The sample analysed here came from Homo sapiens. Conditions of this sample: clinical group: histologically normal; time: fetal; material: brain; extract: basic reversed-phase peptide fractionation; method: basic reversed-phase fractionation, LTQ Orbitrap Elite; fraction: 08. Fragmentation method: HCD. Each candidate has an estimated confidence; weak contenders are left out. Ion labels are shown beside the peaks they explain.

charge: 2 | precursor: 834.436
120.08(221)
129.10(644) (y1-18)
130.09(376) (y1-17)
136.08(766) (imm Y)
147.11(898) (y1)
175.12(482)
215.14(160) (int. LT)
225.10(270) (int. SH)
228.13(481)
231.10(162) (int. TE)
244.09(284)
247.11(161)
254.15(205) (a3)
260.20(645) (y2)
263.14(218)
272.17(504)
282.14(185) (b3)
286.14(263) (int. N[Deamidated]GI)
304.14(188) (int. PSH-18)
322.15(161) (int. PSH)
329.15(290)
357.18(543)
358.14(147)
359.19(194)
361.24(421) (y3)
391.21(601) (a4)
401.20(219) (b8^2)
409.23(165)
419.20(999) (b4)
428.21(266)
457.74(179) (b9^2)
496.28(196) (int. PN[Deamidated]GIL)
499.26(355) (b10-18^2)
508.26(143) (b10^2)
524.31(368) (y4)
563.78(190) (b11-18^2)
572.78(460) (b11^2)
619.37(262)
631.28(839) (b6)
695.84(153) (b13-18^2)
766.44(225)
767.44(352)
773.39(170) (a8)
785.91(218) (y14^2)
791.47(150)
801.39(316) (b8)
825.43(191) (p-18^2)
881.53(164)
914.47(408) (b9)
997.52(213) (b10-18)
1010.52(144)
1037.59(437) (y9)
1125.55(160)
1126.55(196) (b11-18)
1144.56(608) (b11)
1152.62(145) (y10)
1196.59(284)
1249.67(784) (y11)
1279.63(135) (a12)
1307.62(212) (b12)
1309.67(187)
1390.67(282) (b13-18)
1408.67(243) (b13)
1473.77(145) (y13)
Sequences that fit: {"PPSHPN[Deamidated]GILTEYTLK": 0.99}
Mods: deamidation on N6; Chemical formula: C76H118N18O24; Observed mass: 1666.857 Da